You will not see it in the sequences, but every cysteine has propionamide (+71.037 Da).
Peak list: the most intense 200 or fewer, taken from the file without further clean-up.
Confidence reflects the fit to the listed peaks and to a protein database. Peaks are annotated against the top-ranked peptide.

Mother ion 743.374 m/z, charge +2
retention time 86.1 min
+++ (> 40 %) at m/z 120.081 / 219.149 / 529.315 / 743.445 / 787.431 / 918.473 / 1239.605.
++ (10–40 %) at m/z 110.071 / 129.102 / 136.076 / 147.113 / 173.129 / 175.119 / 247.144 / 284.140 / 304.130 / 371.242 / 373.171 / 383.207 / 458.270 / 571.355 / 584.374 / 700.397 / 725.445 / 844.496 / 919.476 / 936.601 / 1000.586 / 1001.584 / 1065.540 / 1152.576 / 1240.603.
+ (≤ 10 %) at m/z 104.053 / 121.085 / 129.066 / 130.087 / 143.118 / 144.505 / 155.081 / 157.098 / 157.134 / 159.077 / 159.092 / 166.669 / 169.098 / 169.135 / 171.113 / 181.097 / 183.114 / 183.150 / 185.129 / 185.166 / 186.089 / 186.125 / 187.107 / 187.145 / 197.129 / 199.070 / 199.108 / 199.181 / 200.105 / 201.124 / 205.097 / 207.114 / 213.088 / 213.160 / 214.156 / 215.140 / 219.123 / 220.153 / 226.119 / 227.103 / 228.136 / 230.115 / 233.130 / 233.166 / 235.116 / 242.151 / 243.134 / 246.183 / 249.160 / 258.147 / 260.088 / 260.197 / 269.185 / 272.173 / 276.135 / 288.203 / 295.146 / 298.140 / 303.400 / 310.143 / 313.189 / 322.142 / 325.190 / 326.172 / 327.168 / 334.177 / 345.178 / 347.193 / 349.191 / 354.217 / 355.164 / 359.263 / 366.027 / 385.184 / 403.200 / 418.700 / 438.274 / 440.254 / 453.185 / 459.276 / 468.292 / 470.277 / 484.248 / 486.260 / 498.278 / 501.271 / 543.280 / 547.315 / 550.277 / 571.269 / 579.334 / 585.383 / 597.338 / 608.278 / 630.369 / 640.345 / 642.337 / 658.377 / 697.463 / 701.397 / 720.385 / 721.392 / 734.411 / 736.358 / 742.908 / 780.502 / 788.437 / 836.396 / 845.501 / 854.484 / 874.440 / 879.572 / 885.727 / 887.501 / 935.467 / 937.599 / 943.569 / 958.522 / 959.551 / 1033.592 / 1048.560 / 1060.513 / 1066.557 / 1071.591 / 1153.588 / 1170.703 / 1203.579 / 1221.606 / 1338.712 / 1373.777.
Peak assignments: 175.12 y1, 371.24 y3, 458.27 y4, 571.36 y5, 700.40 y6, 787.43 y7, 918.47 y8, 1065.54 y9, 1152.58 y10, 1239.61 y11, 247.14 b2, 334.18 b3, 354.22 y3-NH3, 1221.61 y11-H2O, 403.20 b4-H2O, 219.15 a2, 169.10 internal-VS-H2O, 169.14 internal-PV-CO, 173.13 internal-LS-CO, 183.11 internal-LS-H2O, 187.11 internal-VS, 197.13 internal-PV, 201.12 internal-LS, 215.14 internal-EL-CO, 243.13 internal-EL, 304.13 internal-SSF-H2O, 322.14 internal-SSF, 104.05 imm. M, 120.08 imm. F, 121.09 imm. F isotope, 220.15 a2 isotope, 459.28 y4 isotope, 701.40 y6 isotope, 788.44 y7 isotope, 919.48 y8 isotope, 1153.59 y10 isotope, 1240.60 y11 isotope
Candidate peptides:
  FVSSFMSELSPVR [secure]
Modifications: none
Matched intensity: 48%
From protein: Mini-chromosome maintenance complex-binding protein (MCMBP, Q9BTE3)
Species: Homo sapiens
Precursor neutral mass: 1484.733 Da
Order taken from the database: F1-V2, P11-V12

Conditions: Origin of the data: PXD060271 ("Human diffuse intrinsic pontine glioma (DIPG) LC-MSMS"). In terms of species, the sample is from Homo sapiens. Digestion of the proteins employed trypsin. Spectra from Q Exactive HF, fragmentation method HCD.